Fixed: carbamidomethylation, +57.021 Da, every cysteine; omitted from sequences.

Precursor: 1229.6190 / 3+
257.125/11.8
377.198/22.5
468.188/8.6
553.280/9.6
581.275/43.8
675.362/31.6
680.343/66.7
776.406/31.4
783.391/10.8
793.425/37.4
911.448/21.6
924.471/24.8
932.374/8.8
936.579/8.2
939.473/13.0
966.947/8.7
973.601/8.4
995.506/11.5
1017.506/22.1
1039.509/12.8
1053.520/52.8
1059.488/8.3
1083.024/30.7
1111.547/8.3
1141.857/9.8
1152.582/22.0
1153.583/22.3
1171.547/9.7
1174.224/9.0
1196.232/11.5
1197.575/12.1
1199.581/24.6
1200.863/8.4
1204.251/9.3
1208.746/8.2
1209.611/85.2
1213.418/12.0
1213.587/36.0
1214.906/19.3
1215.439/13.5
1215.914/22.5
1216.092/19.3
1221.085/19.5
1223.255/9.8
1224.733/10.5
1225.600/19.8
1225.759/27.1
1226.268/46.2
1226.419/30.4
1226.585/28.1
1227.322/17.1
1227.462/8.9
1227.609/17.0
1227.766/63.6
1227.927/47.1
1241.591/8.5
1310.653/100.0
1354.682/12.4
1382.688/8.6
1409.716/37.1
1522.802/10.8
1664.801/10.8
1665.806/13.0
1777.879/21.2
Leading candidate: CIPN(-nh3)LVLMAPKDEAELQQMLVTGVNYTGGAIAMR, probability 0.70; else anything else, probability 0.30
Neutral mass: 3685.835 Da
Peak labels: 377.198 = y3, 675.362 = y7, 776.406 = y8, 939.473 = y9, 1053.520 = y10, 1152.582 = y11, 1209.611 = y12, 1310.653 = y13, 1409.716 = y14, 1522.802 = y15, 468.188 = b4, 581.275 = b5, 680.343 = b6, 793.425 = b7, 924.471 = b8, 995.506 = b9, 1664.801 = b15, 1777.879 = b16, 1017.506 = b18(2+), 1083.024 = b19(2+), 1225.600 = y23-NH3(2+), 553.280 = a5, 257.125 = internal QQ, 1153.583 = y11 isotope, 1665.806 = b15 isotope

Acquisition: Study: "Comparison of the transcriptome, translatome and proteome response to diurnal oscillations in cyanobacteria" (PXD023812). Sampled organism(s): Synechocystis sp. PCC 6803 substr. GT-I. Recorded for this sample: strain: PCC 6803 substrain GT-I; material: cells; medium: BG-11; setting: turbidostat photobioreactor, artificial day-night light regime, 7% CO2. Enzyme used for proteolysis: trypsin. The peptide ions were fragmented by HCD; the mass spectrometer was Q Exactive HF.